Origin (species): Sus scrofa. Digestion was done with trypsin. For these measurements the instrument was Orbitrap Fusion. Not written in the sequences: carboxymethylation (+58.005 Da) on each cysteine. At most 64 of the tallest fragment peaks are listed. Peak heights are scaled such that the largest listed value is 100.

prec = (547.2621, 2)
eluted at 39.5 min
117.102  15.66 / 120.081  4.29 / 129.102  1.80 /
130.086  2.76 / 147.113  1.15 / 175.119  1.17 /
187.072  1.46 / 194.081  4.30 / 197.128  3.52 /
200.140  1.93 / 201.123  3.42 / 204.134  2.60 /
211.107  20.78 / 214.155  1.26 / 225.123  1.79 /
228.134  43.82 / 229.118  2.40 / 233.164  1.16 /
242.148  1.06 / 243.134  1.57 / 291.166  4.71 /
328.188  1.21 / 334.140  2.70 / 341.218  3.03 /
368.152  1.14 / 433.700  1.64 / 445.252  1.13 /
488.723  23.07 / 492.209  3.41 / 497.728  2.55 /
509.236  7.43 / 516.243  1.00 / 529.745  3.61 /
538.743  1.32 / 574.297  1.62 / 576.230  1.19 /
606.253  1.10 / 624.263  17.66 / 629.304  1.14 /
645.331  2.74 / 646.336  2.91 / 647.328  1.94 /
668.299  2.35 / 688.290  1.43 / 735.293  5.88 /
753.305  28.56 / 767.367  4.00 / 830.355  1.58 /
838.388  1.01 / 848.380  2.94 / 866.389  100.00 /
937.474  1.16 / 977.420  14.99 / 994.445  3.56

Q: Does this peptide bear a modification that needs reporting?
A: Yes, list dioxidation on W6.

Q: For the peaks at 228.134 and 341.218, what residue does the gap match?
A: The spacing comes out at 113.084. That corresponds to leucine or isoleucine (L/I), residue mass 113.084.

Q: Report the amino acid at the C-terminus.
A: K = lysine.

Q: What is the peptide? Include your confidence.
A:
- VQLEDW[Dioxidation]SGK, 0.90

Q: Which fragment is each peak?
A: 147.113 y1, 204.134 y2, 291.166 y3, 509.236 y4, 624.263 y5, 753.305 y6, 866.389 y7, 433.700 y7 2+, 994.445 y8, 497.728 y8 2+, 228.134 b2, 341.218 b3, 129.102 y1-H2O, 130.086 y1-NH3, 492.209 y4-NH3, 606.253 y5-H2O, 735.293 y6-H2O, 368.152 y6-H2O 2+, 848.380 y7-H2O, 977.420 y8-NH3, 488.723 y8-H2O 2+, 211.107 b2-NH3, 200.140 a2, 538.743 precursor-NH3 2+, 214.155 internal QL-CO, 225.123 internal LE-H2O, 242.148 internal QL, 243.134 internal LE, 576.230 internal LEDW[Dioxidation]

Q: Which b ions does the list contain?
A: b2 and b3.

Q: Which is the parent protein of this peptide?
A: Fibrinogen gamma chain (FGG, A0A8D1JIK3), residues 275 to 283 (not unique: other genes encoding it, 1).